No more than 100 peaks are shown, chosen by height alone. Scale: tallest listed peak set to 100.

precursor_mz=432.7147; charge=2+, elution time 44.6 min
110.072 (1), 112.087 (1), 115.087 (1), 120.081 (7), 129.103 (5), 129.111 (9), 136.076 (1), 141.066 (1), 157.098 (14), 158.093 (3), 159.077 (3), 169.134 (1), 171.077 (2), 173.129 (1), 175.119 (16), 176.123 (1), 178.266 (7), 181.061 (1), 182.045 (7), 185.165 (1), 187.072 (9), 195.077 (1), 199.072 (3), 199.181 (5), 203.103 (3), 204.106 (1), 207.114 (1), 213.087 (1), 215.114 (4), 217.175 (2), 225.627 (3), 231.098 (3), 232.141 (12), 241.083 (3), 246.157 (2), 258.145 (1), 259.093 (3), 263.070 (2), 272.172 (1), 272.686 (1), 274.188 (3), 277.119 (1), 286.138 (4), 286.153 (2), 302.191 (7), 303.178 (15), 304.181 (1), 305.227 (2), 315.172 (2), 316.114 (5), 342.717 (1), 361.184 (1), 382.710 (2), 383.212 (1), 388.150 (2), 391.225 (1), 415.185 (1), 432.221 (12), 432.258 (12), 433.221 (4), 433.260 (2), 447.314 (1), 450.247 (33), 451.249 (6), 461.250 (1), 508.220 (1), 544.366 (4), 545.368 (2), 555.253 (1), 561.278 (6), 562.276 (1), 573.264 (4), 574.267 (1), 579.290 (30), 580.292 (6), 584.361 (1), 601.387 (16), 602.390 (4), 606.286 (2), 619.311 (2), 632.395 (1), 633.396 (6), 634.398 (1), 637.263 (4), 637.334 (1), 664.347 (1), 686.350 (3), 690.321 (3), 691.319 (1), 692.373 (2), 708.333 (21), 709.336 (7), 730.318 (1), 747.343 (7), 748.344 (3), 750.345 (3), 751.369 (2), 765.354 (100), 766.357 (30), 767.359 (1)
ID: VGEEFAGR
Conf.: 99%
Molecular formula: C37H57N11O13; Theoretical neutral mass: 863.4137 Da; Error: +1.3 ppm; Intensity explained: 67%; Bonds covered: 7 of 7; From protein: Ribonuclease R (rnr, Q2K9Q0); Protein positions: 670-677; Taxon: Rhizobium etli; Order not shown by the fragments: none
Interpreted peaks: 765.354 is y7, 450.247 is y4, 579.290 is y5, 766.357 is y7 M+1, 708.333 is y6, 175.119 is y1, 303.178 is y3, 157.098 is b2, 232.141 is y2, 187.072 is GE internal, 120.081 is Imm-F, 747.343 is y7-H2O, 709.336 is y6 M+1, 580.292 is y5 M+1, 561.278 is y5-H2O, 451.249 is y4 M+1, 316.114 is GEE internal, 129.103 is a2, 286.138 is b3, 215.114 is y2-NH3, 225.627 is y4^2, 158.093 is y1-NH3, 159.077 is GE-CO internal, 231.098 is EE-CO internal, 259.093 is EE internal, 241.083 is EE-H2O internal, 748.344 is y7-H2O M+1, 286.153 is y3-NH3, 304.181 is y3 M+1, 767.359 is y7 M+2, 277.119 is EF internal, 258.145 is a3, 112.087 is Imm-R-NH3, 415.185 is b4, 176.123 is y1 M+1, 562.276 is y5-H2O M+1

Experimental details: Origin (species): Rhizobium etli CFN 42. Conditions of this sample: strain: CFN42; material: free-living cells; setting: free-living culture; time: 6 h growth; medium: minimal medium with ammonium chloride and succinate. Enzyme used for proteolysis: trypsin. Instrument = LTQ; fragmentation = HCD.